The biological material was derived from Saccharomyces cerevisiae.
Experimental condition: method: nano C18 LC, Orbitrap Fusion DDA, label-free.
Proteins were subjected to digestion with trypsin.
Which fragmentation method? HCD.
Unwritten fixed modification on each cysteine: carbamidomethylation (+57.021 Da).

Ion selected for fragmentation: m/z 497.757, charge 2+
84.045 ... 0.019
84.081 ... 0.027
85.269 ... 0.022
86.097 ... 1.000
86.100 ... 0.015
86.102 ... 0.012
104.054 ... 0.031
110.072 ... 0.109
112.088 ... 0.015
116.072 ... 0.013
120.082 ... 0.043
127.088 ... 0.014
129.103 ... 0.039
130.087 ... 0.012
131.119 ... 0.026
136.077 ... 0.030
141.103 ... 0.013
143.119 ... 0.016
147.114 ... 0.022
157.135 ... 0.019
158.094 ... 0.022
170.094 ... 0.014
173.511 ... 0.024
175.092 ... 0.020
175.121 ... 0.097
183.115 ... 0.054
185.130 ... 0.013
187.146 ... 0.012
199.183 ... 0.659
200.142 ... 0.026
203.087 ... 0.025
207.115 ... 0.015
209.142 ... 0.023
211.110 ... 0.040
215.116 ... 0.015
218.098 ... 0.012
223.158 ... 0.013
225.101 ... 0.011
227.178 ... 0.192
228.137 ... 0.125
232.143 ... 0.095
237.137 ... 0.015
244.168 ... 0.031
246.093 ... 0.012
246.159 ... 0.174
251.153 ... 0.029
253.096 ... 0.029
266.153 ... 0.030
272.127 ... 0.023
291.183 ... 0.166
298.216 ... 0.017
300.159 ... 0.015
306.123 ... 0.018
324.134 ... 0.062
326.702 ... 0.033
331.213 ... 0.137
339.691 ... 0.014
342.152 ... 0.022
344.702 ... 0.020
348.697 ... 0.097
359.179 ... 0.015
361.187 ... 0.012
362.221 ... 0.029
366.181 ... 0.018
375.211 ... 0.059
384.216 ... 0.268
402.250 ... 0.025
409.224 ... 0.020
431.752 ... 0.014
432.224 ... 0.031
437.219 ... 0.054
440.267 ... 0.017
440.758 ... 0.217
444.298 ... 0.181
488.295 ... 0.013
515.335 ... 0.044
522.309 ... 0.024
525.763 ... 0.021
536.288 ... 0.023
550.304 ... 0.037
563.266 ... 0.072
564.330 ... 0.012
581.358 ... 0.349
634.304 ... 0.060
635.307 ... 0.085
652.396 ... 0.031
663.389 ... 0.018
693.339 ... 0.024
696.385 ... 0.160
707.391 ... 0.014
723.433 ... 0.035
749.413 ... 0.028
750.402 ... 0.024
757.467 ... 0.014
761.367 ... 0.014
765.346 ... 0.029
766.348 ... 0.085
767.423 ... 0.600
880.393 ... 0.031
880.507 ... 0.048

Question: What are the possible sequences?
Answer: STLGEFNAR
Confidence: strong

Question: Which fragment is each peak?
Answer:
- Imm-L/I, 86.097
- y2, 246.159
- y1, 175.121
- b6, 635.307
- Imm-F, 120.082
- y6, 693.339
- y1-NH3, 158.094
- Imm-E-H2O, 84.045
- Imm-R-NH3, 112.088

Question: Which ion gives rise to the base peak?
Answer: m/z: 86.097 | Ion: Imm-L/I | Description: the immonium ion of leucine or isoleucine

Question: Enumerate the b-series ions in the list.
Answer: b6.

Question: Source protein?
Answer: Midasin (MDN1, Q12019), residues 3442 to 3450.

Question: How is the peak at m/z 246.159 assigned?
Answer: That peak, m/z 246.159, is y2: the last 2 residues (AR), charge 1+.